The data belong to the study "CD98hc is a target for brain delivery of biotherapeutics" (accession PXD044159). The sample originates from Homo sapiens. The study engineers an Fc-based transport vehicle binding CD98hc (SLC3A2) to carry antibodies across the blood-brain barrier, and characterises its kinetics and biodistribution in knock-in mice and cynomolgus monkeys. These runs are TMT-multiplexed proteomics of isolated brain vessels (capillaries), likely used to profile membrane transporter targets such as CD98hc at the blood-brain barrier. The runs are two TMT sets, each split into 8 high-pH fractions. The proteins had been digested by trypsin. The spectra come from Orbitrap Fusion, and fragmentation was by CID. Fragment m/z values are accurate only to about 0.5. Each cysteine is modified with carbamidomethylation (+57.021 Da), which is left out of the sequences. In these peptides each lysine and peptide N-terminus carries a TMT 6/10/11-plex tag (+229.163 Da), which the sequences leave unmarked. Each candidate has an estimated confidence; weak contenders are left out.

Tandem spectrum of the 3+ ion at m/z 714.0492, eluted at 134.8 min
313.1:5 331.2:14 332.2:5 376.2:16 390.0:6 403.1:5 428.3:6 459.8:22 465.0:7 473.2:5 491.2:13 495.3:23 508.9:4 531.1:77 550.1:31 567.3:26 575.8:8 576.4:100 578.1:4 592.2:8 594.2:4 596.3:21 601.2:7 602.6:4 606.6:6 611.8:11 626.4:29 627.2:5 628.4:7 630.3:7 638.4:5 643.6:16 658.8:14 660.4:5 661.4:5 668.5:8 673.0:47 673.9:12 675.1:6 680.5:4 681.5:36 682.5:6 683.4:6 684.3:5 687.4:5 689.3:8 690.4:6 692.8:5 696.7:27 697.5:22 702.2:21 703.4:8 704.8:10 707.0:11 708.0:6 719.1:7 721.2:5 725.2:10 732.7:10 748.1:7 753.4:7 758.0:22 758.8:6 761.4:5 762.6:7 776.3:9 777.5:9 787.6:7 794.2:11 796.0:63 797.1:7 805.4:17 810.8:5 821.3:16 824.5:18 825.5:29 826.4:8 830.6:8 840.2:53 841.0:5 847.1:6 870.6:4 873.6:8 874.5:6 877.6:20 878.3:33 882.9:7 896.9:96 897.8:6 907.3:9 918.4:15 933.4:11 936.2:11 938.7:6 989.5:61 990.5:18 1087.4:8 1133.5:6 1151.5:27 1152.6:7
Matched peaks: {"y1": 376.2, "y2": 491.2, "y3": 592.2, "y5": 794.2, "y6": 907.3, "y8": 1151.5, "y8++": 576.4, "y9++": 611.8, "y10++": 668.5, "y11++": 696.7, "y14++": 870.6, "b4": 601.2, "b6": 805.4, "b8": 989.5, "b8++": 495.3, "b14++": 825.5, "y2-H2O": 473.2, "y5-H2O": 776.3, "b8 isotope": 990.5, "y8 isotope": 1152.6}
Best match: GNSIFGLAPM[Oxidation]LSDTDK
Chance of being right: 0.99
Elemental formula: C88[13C]8H156N20[15N]2O30S | Matched intensity: 27% | Cleavages seen: 11 of 15 | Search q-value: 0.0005 | Protein match: Alkaline phosphatase, tissue-nonspecific isozyme (ALPL, P05186) | Residues: 392-407 | Organism: Homo sapiens | Neutral mass: 2139.126 Da